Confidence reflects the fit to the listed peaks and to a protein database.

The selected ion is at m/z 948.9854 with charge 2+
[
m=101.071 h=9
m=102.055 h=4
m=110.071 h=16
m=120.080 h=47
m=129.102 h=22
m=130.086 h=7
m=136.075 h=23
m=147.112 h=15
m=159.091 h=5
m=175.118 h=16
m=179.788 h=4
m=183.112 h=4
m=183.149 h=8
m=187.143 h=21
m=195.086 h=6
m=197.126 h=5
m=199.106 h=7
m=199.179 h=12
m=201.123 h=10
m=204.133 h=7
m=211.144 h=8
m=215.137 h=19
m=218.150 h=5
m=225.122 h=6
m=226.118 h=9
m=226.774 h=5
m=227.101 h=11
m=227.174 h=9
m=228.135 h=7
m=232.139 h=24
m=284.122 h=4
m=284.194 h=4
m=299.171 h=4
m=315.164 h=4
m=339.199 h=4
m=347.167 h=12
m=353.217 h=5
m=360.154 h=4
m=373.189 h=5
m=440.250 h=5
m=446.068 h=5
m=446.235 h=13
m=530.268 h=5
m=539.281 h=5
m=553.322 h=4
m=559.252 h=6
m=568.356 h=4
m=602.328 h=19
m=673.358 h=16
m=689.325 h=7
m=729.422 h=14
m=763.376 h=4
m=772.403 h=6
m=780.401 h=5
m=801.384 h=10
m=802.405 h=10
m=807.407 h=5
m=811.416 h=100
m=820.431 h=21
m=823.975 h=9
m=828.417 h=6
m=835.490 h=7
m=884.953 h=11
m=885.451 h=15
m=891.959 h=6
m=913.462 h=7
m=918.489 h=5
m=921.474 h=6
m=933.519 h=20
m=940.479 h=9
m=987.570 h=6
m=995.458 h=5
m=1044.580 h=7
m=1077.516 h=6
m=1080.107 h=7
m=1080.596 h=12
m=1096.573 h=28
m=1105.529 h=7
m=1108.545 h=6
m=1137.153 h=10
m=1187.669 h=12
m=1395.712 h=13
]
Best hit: AGFPEGK(+114.04)YLFAGVVDGR
Probability: 99%
Modifications: a diglycine remnant of ubiquitin on K7 | Formula: C87H129N23O25 | Theoretical neutral mass: 1895.9530 Da | Precursor mass error: +1.7 ppm | Intensity explained: 56% | Order taken from the database: G12-V13
Ions assigned: 175.118 -> y(1), 232.139 -> y(2), 347.167 -> y(3), 446.235 -> y(4), 602.328 -> y(6), 673.358 -> y(7), 820.431 -> y(8), 933.519 -> y(9), 1096.573 -> y(10), 1395.712 -> y(12), 811.416 -> y(14)(2+), 884.953 -> y(15)(2+), 913.462 -> y(16)(2+), 373.189 -> b(4), 559.252 -> b(6), 801.384 -> b(7), 1077.516 -> b(9), 539.281 -> b(9)(2+), 802.405 -> y(8)-H2O, 530.268 -> b(9)-H2O(2+), 101.071 -> a(2), 940.479 -> prec-NH3(2+), 199.106 -> internal-PE-CO, 227.101 -> internal-PE, 228.135 -> internal-AGV, 284.122 -> internal-PEG, 689.325 -> internal-PEGK(+114.04)Y, 102.055 -> imm. E, 120.080 -> imm. F, 136.075 -> imm. Y, 885.451 -> y(15)(2+) isotope

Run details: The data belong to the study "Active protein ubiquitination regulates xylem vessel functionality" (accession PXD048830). Source organism: Arabidopsis thaliana. The proteins were cleaved with trypsin. Acquired on Q Exactive Plus with HCD.